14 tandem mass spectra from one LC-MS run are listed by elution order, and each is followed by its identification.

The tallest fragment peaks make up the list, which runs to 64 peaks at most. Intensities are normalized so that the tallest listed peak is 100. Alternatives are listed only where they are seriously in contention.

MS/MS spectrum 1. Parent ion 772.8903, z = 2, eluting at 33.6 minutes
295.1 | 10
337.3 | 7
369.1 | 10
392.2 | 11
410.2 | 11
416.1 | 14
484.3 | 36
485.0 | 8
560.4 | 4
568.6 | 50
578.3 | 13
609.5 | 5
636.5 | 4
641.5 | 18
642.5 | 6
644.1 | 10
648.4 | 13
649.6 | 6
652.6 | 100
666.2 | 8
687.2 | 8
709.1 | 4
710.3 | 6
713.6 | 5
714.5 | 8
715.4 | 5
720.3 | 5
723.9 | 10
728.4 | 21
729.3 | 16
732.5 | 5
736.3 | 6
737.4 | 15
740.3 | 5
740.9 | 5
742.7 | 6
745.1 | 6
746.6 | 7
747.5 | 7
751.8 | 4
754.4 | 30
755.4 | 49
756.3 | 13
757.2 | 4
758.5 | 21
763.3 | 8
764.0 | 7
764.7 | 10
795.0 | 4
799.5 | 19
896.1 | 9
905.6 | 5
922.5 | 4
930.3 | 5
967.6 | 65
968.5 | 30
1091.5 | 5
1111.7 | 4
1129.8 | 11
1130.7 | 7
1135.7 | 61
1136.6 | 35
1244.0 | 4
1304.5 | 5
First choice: GPSPAPAPAASPQPGSR
Match probability: 90%
Alternatives: none close
PTMs: none
Calculated mass: 1543.7743 Da
Mass error: -5.3 ppm
Source protein: Zinc finger protein ZFPM1 (ZFPM1, Q8IX07)
Annotation:
ion	m/z
b5-H2O	392.2
b5	410.2
y4	416.1
y10++	484.3
b7-H2O	560.4
y12++	568.6
b7	578.3
y6	641.5
y6 13C	642.5
y14++	652.6
y7	728.4
b9	746.6
p-H2O++	764.0
y8	799.5
y10	967.6
y10 13C	968.5
b13-H2O	1111.7
b13	1129.8
b13 13C	1130.7
y12	1135.7
y12 13C	1136.6

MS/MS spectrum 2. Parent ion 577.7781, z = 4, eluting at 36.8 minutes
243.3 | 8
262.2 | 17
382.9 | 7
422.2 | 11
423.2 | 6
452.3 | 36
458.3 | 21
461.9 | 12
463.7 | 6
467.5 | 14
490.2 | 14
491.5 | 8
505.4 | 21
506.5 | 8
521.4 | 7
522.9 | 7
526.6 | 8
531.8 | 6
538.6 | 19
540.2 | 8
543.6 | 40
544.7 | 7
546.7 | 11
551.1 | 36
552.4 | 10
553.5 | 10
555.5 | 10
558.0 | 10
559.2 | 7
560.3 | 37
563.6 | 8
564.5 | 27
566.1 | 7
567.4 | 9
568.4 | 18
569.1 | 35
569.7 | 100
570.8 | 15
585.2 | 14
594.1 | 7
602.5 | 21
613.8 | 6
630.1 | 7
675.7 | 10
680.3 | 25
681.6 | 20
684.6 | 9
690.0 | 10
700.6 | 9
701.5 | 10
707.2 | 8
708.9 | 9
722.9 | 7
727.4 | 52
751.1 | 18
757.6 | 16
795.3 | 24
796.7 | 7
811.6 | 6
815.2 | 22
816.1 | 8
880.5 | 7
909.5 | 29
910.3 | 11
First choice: KLEVDSHSLHGPVNDEESSTK
Match probability: 99%
Alternatives: none close
PTMs: none
Calculated mass: 2307.0979 Da
Mass error: -6.3 ppm
Source protein: RE1-silencing transcription factor (REST, Q13127)
Annotation:
ion	m/z
y4	422.2
b4-H2O	452.3
b13+++	467.5
b9++ or b14+++	505.4
b15+++	543.6
y5	551.1
y10++	553.5
b5-NH3	568.4
b5	585.2
b11++	602.5
y17+++	613.8
y6	680.3
b13++	700.6
y20+++	727.4
b14++	757.6
y7	795.3
b15++	815.2
y8	909.5

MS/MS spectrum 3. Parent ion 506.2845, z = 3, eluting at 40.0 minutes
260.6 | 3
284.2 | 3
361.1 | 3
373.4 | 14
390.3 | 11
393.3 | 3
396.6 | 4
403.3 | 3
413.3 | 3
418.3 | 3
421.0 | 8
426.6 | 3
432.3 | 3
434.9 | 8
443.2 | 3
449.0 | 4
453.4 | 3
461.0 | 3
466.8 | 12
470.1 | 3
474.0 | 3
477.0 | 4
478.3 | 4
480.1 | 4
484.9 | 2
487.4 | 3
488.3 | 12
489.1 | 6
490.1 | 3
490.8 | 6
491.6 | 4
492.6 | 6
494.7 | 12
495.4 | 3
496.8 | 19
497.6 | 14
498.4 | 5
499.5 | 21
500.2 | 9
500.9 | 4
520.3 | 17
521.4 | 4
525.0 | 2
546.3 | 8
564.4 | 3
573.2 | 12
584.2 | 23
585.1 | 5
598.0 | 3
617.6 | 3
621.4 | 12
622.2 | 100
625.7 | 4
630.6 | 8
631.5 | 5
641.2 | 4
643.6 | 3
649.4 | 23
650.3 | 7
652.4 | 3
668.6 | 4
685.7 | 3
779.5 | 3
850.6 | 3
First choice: KKPVSQSLEFPTR
Match probability: 98%
Alternatives: none close
PTMs: none
Calculated mass: 1515.8409 Da
Mass error: -6.1 ppm
Source protein: Zinc finger protein 292 (ZNF292, O60281)
Annotation:
ion	m/z
y3	373.4
b8++	434.9
b4	453.4
b9++	499.5
y4	520.3
y4 13C	521.4
b10++	573.2
b11++	621.4
y11-H2O++ or y11-NH3++	622.2
y5	649.4
y5 13C	650.3
b6	668.6

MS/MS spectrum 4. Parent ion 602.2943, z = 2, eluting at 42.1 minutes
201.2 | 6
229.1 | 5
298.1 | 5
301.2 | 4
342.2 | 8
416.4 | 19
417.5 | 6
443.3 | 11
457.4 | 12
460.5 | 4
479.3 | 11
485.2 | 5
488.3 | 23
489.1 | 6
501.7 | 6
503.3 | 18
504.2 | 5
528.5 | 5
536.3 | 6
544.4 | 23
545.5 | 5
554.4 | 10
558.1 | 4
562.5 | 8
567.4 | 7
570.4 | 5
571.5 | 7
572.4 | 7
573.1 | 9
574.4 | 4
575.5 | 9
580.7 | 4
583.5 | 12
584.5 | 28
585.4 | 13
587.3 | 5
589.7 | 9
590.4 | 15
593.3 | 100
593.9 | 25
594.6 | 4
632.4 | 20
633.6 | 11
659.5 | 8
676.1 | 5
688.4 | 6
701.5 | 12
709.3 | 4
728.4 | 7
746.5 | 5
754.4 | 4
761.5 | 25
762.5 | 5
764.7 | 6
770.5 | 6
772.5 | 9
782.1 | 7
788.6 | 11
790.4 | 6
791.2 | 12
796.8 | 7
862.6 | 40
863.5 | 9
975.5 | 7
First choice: DLLTEESPSGR
Match probability: 99%
Alternatives: none close
PTMs: none
Calculated mass: 1202.5779 Da
Mass error: -3.2 ppm
Source protein: E3 ubiquitin-protein ligase TTC3 (TTC3, P53804)
Annotation:
ion	m/z
a2	201.2
b2	229.1
y3-H2O	301.2
b3	342.2
y4	416.4
y4 13C	417.5
b4	443.3
y9++	488.3
y5	503.3
y5 13C	504.2
b5-H2O	554.4
p-H2O++	593.3
y6	632.4
y6 13C	633.6
b6	701.5
y7	761.5
y7 13C	762.5
b7-H2O	770.5
b7	788.6
y8	862.6
y8 13C	863.5
y9	975.5

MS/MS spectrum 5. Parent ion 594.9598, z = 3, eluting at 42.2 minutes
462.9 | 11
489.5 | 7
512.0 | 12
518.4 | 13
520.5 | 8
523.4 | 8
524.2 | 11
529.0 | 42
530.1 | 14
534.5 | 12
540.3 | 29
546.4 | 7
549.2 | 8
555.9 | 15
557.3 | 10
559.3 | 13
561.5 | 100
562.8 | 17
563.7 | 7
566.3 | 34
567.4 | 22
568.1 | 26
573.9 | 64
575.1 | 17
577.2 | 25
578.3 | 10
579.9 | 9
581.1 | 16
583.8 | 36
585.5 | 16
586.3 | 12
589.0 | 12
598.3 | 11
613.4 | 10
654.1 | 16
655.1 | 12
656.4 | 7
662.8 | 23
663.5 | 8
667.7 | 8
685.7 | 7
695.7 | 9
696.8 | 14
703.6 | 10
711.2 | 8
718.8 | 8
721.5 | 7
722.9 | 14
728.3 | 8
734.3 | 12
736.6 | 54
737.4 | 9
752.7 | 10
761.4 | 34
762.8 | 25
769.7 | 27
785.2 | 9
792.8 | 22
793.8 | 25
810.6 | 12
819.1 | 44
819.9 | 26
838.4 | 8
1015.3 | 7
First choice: TPLM(ox)EAAENNHLEAVK
Match probability: 99%
Alternatives: none close
PTMs: oxidation on M4
Calculated mass: 1781.8618 Da
Mass error: -2.4 ppm
Source protein: Histone-lysine N-methyltransferase EHMT1 (EHMT1, Q9H9B1)
Annotation:
ion	m/z
y8++	462.9
y14+++	529.0
y5	559.3
y15+++	561.5
y10++	562.8
y11++	598.3
y12++	662.8
y13++	736.6
y14++	792.8
b15++	819.1

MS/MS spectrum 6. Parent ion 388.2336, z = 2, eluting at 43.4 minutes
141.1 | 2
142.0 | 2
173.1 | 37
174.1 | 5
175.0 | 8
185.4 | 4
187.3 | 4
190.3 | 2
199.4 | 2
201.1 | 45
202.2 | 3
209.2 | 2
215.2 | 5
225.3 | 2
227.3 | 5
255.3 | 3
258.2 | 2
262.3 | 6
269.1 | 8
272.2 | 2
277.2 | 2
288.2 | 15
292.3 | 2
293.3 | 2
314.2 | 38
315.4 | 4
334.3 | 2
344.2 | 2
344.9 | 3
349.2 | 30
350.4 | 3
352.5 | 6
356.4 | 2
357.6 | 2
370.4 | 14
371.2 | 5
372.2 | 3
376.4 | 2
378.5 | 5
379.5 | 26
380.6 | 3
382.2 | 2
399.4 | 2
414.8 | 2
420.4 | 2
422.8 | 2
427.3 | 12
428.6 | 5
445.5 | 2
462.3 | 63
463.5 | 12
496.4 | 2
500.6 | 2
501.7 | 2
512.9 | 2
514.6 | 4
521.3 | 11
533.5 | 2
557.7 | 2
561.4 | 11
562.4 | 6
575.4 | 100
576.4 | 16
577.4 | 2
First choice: SLILSSR
Match probability: 99%
Alternatives: none close
PTMs: none
Calculated mass: 774.4600 Da
Mass error: -9.4 ppm
Annotation:
ion	m/z
a2	173.1
b2	201.1
y2	262.3
y5++	288.2
b3	314.2
y3	349.2
y3 13C	350.4
p-H2O++	379.5
b4	427.3
y4	462.3
y5	575.4
y5 13C	576.4

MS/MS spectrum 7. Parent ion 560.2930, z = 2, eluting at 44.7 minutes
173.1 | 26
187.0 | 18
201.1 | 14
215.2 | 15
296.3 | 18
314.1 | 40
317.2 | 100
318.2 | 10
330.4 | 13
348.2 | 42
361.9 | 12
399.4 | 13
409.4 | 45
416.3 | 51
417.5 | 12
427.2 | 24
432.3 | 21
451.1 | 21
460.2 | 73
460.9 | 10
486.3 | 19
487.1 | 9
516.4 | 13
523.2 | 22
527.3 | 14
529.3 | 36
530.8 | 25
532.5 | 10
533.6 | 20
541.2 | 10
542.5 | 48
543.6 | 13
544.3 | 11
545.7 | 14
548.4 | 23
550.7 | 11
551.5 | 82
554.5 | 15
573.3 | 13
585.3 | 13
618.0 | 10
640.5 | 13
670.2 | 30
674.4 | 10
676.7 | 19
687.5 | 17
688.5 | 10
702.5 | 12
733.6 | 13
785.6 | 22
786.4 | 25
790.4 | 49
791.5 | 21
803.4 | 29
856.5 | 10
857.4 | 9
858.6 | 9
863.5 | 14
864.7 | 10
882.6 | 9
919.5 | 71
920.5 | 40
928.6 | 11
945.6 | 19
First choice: SIENM(ox)LVAAR
Match probability: 99%
Alternatives: none close
PTMs: oxidation on M5
Calculated mass: 1118.5754 Da
Mass error: -3.5 ppm
Source protein: Zinc finger BED domain-containing protein 6 (ZBED6, P86452)
Annotation:
ion	m/z
a2	173.1
b2	201.1
y3	317.2
y4	416.3
y4 13C	417.5
b4-NH3	427.2
y8++	460.2
y5	529.3
p-H2O++	551.5
b5-H2O	573.3
b7-NH3	786.4
y7	790.4
y7 13C	791.5
b7	803.4
b8-H2O	856.5
y8	919.5
y8 13C	920.5
b9	945.6

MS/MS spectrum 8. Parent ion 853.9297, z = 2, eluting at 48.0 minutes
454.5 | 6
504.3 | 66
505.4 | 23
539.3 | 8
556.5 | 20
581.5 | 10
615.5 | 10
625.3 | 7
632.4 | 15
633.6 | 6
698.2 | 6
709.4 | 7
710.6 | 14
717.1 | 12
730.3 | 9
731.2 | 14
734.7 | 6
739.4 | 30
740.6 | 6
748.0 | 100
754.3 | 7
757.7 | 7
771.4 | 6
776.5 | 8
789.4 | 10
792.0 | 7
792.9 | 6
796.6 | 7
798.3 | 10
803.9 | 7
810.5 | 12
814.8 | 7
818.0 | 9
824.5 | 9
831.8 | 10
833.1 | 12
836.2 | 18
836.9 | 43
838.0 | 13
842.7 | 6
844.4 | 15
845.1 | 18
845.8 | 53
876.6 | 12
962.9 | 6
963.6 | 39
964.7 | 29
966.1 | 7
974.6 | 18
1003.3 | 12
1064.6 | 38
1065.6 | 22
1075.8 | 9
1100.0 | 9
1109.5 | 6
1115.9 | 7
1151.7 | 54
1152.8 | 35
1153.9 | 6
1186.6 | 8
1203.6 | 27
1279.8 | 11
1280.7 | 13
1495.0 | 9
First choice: LVTNQSTSEDQPLFK
Match probability: 99%
Alternatives: none close
PTMs: none
Calculated mass: 1705.8523 Da
Mass error: -4.4 ppm
Source protein: Centrosomal P4.1-associated protein (CPAP, Q9HC77)
Annotation:
ion	m/z
y4	504.3
y4 13C	505.4
b5-NH3	539.3
b5	556.5
a6 or y5-NH3	615.5
b6-H2O	625.3
y5	632.4
y13++	748.0
p-H2O++	845.1
y7	876.6
y8	963.6
y8 13C	964.7
y9	1064.6
y9 13C	1065.6
y10	1151.7
y10 13C	1152.8
b11-NH3	1186.6
b11	1203.6
y11	1279.8

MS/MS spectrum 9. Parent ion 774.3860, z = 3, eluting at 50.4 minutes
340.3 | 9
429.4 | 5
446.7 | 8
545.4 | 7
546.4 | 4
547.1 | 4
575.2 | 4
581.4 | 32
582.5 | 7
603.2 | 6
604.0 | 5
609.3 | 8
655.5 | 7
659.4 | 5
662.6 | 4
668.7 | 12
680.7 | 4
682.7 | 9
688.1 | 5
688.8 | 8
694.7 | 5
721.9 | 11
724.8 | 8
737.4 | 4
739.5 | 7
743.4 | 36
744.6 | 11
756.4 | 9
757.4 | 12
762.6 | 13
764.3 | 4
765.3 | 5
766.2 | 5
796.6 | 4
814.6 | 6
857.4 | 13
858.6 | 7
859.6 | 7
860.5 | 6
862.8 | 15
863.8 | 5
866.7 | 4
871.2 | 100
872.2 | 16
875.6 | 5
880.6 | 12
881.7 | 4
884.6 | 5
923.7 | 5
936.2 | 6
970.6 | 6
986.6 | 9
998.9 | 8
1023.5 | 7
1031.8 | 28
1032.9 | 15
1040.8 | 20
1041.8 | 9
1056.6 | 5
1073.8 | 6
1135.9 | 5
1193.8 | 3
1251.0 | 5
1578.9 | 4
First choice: IQPLEPDSPTGLSENPTPATEK
Match probability: 90%
Alternatives: none close
PTMs: none
Calculated mass: 2320.1434 Da
Mass error: -3.1 ppm
Source protein: Zinc finger and BTB domain-containing protein 21 (ZBTB21, Q9ULJ3)
Annotation:
ion	m/z
y8++	429.4
y5	545.4
b5	581.4
b5 13C	582.5
b13-H2O++	659.4
b13++	668.7
y7	743.4
y7 13C	744.6
y8	857.4
y8 13C	858.6
y17++	871.2
y9	986.6
b20++	1023.5
y20-H2O++	1031.8
y20++	1040.8
y10-NH3	1056.6
b15	1578.9

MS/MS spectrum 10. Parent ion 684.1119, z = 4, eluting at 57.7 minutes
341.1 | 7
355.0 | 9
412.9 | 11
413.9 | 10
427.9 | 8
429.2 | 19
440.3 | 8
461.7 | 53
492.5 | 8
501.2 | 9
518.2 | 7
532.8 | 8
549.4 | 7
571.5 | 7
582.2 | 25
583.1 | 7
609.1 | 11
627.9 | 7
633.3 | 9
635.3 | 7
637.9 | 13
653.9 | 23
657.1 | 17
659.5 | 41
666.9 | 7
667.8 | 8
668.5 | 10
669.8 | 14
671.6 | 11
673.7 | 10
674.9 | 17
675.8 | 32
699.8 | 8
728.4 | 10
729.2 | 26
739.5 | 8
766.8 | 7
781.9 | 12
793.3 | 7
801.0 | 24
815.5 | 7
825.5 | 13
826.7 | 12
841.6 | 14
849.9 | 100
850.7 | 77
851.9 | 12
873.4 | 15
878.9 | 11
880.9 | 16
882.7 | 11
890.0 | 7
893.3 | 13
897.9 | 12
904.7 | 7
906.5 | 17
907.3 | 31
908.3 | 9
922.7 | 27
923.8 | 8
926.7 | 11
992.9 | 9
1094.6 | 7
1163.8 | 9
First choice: VSFGGHLRPELFDENLPPNTPLKR
Match probability: 90%
Alternatives: none close
PTMs: none
Calculated mass: 2732.4398 Da
Mass error: -7.8 ppm
Source protein: Proliferation marker protein Ki-67 (MKI67, P46013)
Annotation:
ion	m/z
b8++	427.9
y8++	461.7
y9++	518.2
y6 or b13++	728.4
y20+++	781.9
b14++	793.3
y21+++	801.0
y7	825.5
b15++ or y22+++	849.9
y23+++	878.9
y8-H2O	904.7
b16++	906.5
y8	922.7
y8 13C	923.8

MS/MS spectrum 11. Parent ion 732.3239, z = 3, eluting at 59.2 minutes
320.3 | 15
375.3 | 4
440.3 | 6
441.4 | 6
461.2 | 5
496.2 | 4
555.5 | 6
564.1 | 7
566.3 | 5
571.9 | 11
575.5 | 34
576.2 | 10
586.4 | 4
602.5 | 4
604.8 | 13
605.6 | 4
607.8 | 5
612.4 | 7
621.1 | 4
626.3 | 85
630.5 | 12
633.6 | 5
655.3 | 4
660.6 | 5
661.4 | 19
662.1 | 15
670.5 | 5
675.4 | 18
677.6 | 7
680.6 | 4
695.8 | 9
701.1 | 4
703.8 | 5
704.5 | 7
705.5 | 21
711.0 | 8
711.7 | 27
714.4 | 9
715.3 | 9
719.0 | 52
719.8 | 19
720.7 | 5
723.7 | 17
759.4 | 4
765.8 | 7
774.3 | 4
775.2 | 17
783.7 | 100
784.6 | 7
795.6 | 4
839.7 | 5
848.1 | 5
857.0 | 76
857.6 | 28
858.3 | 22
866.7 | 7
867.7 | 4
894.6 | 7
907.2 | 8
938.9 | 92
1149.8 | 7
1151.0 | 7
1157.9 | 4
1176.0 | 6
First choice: DGFYM(ox)EDGDPSVAQLLHER
Match probability: 99%
Alternatives: none close
PTMs: oxidation on M5
Calculated mass: 2193.9637 Da
Mass error: -6.3 ppm
Source protein: Chromodomain-helicase-DNA-binding protein 7 (CHD7, Q9P2D1)
Annotation:
ion	m/z
b3	320.3
y15+++	571.9
y10++	575.5
y16+++	626.3
b5	630.5
y12++	661.4
y17+++	675.4
y13++	719.0
b6	759.4
y14++	783.7
y6	795.6
y15++	857.0
y10	1149.8

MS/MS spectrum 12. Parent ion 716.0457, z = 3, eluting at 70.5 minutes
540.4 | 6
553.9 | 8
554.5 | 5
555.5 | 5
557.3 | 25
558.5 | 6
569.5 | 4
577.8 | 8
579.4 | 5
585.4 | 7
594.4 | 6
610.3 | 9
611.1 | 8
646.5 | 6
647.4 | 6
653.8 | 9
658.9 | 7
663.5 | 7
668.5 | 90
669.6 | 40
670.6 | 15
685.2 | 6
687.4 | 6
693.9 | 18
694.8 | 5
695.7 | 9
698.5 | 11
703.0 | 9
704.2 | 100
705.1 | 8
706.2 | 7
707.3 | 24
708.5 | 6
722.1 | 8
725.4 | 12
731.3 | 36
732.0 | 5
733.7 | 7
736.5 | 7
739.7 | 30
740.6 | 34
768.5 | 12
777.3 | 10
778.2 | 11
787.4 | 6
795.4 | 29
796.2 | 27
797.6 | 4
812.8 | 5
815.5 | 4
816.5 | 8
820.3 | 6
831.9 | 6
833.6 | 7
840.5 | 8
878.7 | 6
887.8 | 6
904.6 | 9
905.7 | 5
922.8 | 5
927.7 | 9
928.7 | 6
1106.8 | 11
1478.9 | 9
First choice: INNSQPAPGNILSTAPPWLR
Match probability: 90%
Alternatives: none close
PTMs: none
Calculated mass: 2145.1331 Da
Mass error: -8.3 ppm
Source protein: Sarcoma antigen 1 (SAGE1, Q9NXZ1)
Annotation:
ion	m/z
b5-NH3	540.4
b11++	553.9
b5	557.3
b5 13C	558.5
b12++	610.3
b13++ or y12-H2O++	653.8
y5	668.5
y5 13C	669.6
b14-H2O++	695.7
b14++	704.2
b7-H2O	707.3
b7	725.4
b15-H2O++	731.3
y6	739.7
y15++	795.4
y7	840.5
y8	927.7
y8 13C	928.7
b11	1106.8
b15	1478.9

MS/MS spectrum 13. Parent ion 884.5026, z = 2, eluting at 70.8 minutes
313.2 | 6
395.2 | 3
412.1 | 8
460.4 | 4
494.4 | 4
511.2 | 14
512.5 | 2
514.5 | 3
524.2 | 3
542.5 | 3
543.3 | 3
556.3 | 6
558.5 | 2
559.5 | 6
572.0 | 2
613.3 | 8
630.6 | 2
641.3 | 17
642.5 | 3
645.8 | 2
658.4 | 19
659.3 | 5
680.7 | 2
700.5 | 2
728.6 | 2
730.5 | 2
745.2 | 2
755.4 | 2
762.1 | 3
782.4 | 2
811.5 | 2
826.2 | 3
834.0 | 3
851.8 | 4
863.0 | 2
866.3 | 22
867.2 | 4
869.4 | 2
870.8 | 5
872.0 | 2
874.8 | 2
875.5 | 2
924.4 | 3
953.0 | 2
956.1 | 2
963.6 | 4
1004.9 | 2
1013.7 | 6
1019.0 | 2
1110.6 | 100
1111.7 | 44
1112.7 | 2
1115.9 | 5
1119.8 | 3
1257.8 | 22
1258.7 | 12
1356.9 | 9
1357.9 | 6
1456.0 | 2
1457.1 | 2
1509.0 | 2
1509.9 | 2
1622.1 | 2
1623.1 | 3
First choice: NVVVVFPPGEM(ox)PIILK
Match probability: 99%
Alternatives: none close
PTMs: oxidation on M11
Calculated mass: 1767.0005 Da
Mass error: -5.5 ppm
Source protein: Transcription factor Gibbin (AHDC1, Q5TGY3)
Annotation:
ion	m/z
b3	313.2
b4-NH3	395.2
b4	412.1
b5-NH3	494.4
b5	511.2
b6-NH3	641.3
b6-NH3 13C	642.5
b6	658.4
b6 13C	659.3
y6	730.5
b7	755.4
p-H2O++	875.5
y9	1013.7
y10	1110.6
y10 13C	1111.7
y11	1257.8
y11 13C	1258.7
y12	1356.9
y12 13C	1357.9
b14	1509.0
b15	1622.1

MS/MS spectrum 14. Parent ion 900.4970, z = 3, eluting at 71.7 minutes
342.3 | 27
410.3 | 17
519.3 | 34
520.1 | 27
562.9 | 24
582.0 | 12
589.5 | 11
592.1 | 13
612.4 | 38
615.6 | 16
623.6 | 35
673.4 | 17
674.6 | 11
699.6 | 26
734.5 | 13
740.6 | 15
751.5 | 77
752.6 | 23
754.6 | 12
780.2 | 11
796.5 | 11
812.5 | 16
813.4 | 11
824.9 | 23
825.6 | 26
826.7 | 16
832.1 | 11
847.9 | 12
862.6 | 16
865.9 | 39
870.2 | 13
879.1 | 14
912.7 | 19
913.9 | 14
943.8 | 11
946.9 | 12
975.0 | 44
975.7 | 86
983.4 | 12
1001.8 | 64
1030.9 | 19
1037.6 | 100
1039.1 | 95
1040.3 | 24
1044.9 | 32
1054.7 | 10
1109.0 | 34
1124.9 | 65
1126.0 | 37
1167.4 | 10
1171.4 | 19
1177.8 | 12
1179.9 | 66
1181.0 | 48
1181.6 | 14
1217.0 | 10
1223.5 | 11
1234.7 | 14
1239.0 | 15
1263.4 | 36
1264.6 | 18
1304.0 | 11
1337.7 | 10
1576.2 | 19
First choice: NQVPALQPIM(ox)SPGLLSPQLSPQLVR
Match probability: 90%
Alternatives: none close
PTMs: oxidation on M10
Calculated mass: 2698.4840 Da
Mass error: -5.5 ppm
Source protein: DNA-binding protein SATB2 (SATB2, Q9UPW6)
Annotation:
ion	m/z
b3	342.3
y5	612.4
b6	623.6
y6	699.6
b7-NH3	734.5
b7	751.5
b7 13C	752.6
y15++	796.5
y7	812.5
y7 13C	813.4
b16++	832.1
y16++	870.2
b9-H2O	943.8
y18++	975.0
y9	1037.6
y19++	1039.1
b20++	1044.9
y10	1124.9
y10 13C	1126.0
b11-H2O	1177.8
y22++	1179.9
b24++	1263.4
b15	1576.2

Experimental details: Organism of origin: Homo sapiens. The digesting enzyme was trypsin. MS2 spectra: CID, acquired on LTQ Orbitrap Velos. Fragment masses are of low resolution, good to about 0.5 m/z.